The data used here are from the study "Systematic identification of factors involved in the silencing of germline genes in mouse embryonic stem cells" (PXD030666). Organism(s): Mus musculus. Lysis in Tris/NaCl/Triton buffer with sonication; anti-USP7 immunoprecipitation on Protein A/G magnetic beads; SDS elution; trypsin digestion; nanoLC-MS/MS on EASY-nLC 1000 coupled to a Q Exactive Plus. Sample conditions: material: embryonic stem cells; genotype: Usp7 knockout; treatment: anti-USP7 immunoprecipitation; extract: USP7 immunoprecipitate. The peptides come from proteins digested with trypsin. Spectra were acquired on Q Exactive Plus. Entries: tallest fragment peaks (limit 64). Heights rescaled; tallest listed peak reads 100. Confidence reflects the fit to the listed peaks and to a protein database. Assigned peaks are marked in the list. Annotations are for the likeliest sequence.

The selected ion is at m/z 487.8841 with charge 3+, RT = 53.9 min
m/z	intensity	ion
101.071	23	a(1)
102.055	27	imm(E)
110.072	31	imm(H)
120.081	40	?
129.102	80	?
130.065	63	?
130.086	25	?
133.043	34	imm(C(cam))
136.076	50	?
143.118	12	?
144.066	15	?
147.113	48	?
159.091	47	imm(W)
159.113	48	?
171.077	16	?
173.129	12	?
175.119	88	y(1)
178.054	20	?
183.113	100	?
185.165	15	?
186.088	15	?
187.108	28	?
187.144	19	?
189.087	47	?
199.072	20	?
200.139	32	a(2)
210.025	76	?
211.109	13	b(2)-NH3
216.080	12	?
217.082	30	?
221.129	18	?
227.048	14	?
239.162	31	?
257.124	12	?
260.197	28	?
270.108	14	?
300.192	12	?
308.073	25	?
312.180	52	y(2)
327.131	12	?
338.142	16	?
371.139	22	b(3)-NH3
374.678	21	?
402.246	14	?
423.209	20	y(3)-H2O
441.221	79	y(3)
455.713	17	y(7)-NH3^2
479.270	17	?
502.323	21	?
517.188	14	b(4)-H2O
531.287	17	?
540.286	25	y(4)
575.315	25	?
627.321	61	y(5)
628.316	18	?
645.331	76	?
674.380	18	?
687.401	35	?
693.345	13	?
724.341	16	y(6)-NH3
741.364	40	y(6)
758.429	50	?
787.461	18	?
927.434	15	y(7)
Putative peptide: QVC(cam)M(ox)WNSVEHR
Confidence in the match: confident, 99%
Mods: carbamidomethylation on C3 and oxidation on M4; Monoisotopic mass: 1460.6289 Da; Precursor error: +1.1 ppm; Intensity explained: 33%; Cleavages seen: 7 of 10; Source protein: Echinoderm microtubule-associated protein-like 4 (Eml4, Q3UMY5); Species: Mus musculus; Measured neutral mass: 1460.630 Da